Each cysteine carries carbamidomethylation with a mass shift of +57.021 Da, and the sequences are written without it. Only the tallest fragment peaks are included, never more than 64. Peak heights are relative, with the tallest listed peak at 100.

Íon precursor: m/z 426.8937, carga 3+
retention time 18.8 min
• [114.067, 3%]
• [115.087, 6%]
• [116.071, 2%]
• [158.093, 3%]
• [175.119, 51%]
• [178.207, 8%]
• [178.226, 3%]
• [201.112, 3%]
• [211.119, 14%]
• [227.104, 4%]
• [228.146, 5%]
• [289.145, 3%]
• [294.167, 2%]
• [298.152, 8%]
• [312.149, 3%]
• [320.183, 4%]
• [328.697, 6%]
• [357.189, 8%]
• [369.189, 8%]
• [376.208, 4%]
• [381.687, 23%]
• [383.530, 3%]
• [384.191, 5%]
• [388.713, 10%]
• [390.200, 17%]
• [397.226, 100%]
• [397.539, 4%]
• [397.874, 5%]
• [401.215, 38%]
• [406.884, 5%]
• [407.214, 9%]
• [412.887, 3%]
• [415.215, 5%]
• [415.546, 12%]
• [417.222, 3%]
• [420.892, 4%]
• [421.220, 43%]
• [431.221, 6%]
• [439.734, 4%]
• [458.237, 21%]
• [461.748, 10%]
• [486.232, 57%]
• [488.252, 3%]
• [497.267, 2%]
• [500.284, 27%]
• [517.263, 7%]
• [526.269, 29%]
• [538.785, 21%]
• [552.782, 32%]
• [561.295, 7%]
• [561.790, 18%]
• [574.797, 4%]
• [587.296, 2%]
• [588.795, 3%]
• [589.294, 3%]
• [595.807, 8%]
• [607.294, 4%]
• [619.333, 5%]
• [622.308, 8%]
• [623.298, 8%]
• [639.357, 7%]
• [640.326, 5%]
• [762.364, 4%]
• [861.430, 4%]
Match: AREEHRVPER
Confidence: 99%
Formula: C52H87N21O17
Monoisotopic mass: 1277.6589 Da
Mass error: +0.3 ppm
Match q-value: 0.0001
Peak assignments: y6++ at 397.23; b4+ at 486.23; y1+ at 175.12; prec-NH3+++ at 421.22; y3+ at 401.22; b9++ at 552.78; y8++ at 526.27; y4+ at 500.28; b6-NH3++ at 381.69; a4+ at 458.24; b6++ at 390.20; b2-NH3+ at 211.12; y7++ at 461.75; y6-NH3++ at 388.71; y9-NH3++ at 595.81; b3+ at 357.19; y8-H2O++ at 517.26; y5-NH3+ at 639.36; y5++ at 328.70; b7-NH3++ at 431.22; b2+ at 228.15; y3-NH3+ at 384.19; b7++ at 439.73; prec-H2O+++ at 420.89; b7-NH3+ at 861.43; b6-NH3+ at 762.36; y5-NH3++ at 320.18; int. PE at 227.10; b5++ at 312.15; y1-NH3+ at 158.09; y3++ at 201.11; int. HR at 294.17

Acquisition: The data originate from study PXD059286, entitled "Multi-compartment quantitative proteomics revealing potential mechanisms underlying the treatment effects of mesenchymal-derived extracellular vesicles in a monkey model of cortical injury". The origin of the sample is Macaca mulatta. Experimental condition: material: depleted plasma; health: cortical injury of primary motor cortex; time: 14 days after injury (before second infusion). Proteolysis was carried out with trypsin. Instrument: Orbitrap Fusion Lumos; fragmentation: HCD.